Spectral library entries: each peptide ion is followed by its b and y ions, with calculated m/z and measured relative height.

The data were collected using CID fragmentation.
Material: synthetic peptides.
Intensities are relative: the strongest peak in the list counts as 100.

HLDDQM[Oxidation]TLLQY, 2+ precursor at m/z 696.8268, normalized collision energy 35
310.140 (24) y2 / 366.177 (1) b3 / 423.224 (24) y3 / 429.177 (6) b7^2 / 481.204 (2) b4 / 485.719 (38) b8^2 / 536.308 (5) y4 / 542.261 (97) b9^2
606.290 (66) b10^2 / 609.263 (4) b5 / 637.356 (6) y5 / 756.298 (11) b6 / 784.391 (2) y6 / 857.346 (16) b7 / 970.430 (100) b8 / 1083.514 (64) b9
1211.573 (5) b10

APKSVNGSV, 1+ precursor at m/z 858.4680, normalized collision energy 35
297.192 (12) b3 / 376.183 (2) y4 / 384.224 (6) b4 / 475.251 (2) y5 / 483.293 (29) b5 / 562.283 (10) y6 / 597.336 (27) b6 / 654.357 (22) b7
690.378 (100) y7 / 741.389 (55) b8 / 787.431 (14) y8

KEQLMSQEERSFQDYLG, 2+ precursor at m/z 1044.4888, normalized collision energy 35
499.287 (2) b4 / 595.272 (2) y5 / 630.328 (6) b5 / 717.360 (3) b6 / 747.356 (2) b12^2 / 795.349 (1) y13^2 / 811.386 (14) b13^2 / 829.373 (2) y7
845.419 (4) b7 / 851.891 (2) y14^2 / 868.899 (74) b14^2 / 915.920 (2) y15^2 / 950.431 (47) b15^2 / 974.461 (7) b8 / 980.441 (7) y16^2 / 985.474 (11) y8
1006.973 (100) b16^2 / 1103.504 (5) b9 / 1114.516 (10) y9 / 1243.559 (7) y10 / 1259.605 (5) b10 / 1346.637 (3) b11 / 1371.618 (4) y11 / 1458.650 (16) y12
1493.705 (7) b12 / 1589.690 (8) y13 / 1621.764 (2) b13 / 1702.774 (4) y14 / 1736.791 (1) b14 / 1830.833 (2) y15 / 1959.875 (1) y16

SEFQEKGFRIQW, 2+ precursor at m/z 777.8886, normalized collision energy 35
333.156 (4) y2 / 364.150 (5) b3 / 446.240 (2) y3 / 492.209 (5) b4 / 532.288 (1) y8^2 / 555.272 (5) b9^2 / 596.317 (4) y9^2 / 602.341 (31) y4
611.814 (2) b10^2 / 621.251 (20) b5 / 669.851 (95) y10^2 / 675.844 (43) b11^2 / 734.373 (4) y11^2 / 749.409 (20) y5 / 806.431 (100) y6 / 934.526 (47) y7
953.436 (8) b8 / 1063.568 (32) y8 / 1109.537 (15) b9 / 1191.627 (8) y9 / 1222.621 (15) b10 / 1338.695 (3) y10 / 1350.680 (2) b11

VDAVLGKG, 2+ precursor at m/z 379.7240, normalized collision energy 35
187.624 (16) y4^2 / 204.134 (8) y2 / 215.103 (56) b2 / 261.156 (42) y3 / 272.676 (1) y6^2 / 286.140 (36) b3 / 342.208 (17) b7^2 / 374.240 (58) y4
385.208 (11) b4 / 473.308 (30) y5 / 498.292 (25) b5 / 544.345 (100) y6 / 555.314 (3) b6 / 659.372 (20) y7 / 683.409 (1) b7

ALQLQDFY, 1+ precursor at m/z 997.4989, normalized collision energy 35
313.187 (4) b3 / 426.271 (9) b4 / 444.177 (1) y3 / 554.330 (16) b5 / 572.235 (7) y4 / 669.357 (22) b6 / 685.319 (13) y5 / 813.378 (11) y6
816.425 (100) b7

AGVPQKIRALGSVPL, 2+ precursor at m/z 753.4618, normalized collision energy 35
229.155 (23) y2 / 328.223 (3) y3 / 453.246 (3) b5 / 517.827 (3) b10^2 / 527.343 (4) y10^2 / 546.338 (3) b11^2 / 581.341 (6) b6 / 589.854 (7) b12^2
639.388 (68) b13^2 / 639.898 (100) y12^2 / 687.914 (7) b14^2 / 689.432 (3) y13^2 / 694.425 (6) b7 / 812.499 (9) y8 / 850.526 (3) b8 / 921.563 (4) b9
925.583 (10) y9 / 1034.647 (16) b10 / 1053.678 (4) y10 / 1091.668 (4) b11 / 1178.700 (6) b12 / 1277.769 (83) b13 / 1278.789 (43) y12

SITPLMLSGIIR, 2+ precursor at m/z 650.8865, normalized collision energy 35
201.123 (5) b2 / 288.203 (5) y2 / 302.171 (24) b3 / 401.287 (3) y3 / 458.309 (19) y4 / 500.305 (76) y9^2 / 512.308 (4) b5 / 545.341 (19) y5
550.828 (100) y10^2 / 607.370 (2) y11^2 / 643.348 (9) b6 / 658.425 (16) y6 / 756.432 (8) b7 / 789.465 (11) y7 / 843.464 (8) b8 / 900.486 (2) b9
902.549 (3) y8 / 999.602 (81) y9 / 1013.570 (4) b10 / 1100.650 (21) y10 / 1126.654 (2) b11

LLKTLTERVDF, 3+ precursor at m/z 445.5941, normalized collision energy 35
166.086 (14) y1 / 227.175 (8) b2 / 281.113 (6) y2 / 335.729 (5) b6^2 / 355.270 (2) b3 / 380.182 (3) y3 / 383.690 (16) y6^2 / 400.250 (4) b7^2
440.232 (14) y7^2 / 456.318 (2) b4 / 478.300 (4) b8^2 / 527.835 (10) b9^2 / 536.283 (6) y4 / 554.803 (100) y9^2 / 569.402 (6) b5 / 585.348 (44) b10^2
611.346 (42) y10^2 / 665.325 (10) y5 / 766.373 (3) y6

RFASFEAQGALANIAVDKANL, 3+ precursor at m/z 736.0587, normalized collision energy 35
246.145 (5) y2 / 317.182 (2) y3 / 405.201 (1) b7^2 / 445.277 (3) y4 / 469.230 (2) b8^2 / 497.741 (3) b9^2 / 533.259 (9) b10^2 / 560.304 (9) y5
571.332 (2) y11^2 / 589.801 (11) b11^2 / 606.851 (2) y12^2 / 609.314 (2) b5 / 625.320 (18) b12^2 / 635.362 (2) y13^2 / 659.372 (10) y6 / 682.341 (6) b13^2
699.391 (4) y14^2 / 738.883 (4) b14^2 / 774.402 (16) b15^2 / 799.431 (2) y16^2 / 809.394 (5) b7 / 823.936 (27) b16^2 / 843.493 (4) y8 / 872.965 (2) y17^2
881.450 (25) b17^2 / 916.481 (2) y18^2 / 937.453 (5) b8 / 945.497 (37) b18^2 / 952.000 (1) y19^2 / 957.536 (5) y9 / 981.016 (100) b19^2 / 994.474 (4) b9
1028.573 (2) y10 / 1038.037 (56) b20^2 / 1065.511 (4) b10 / 1178.595 (2) b11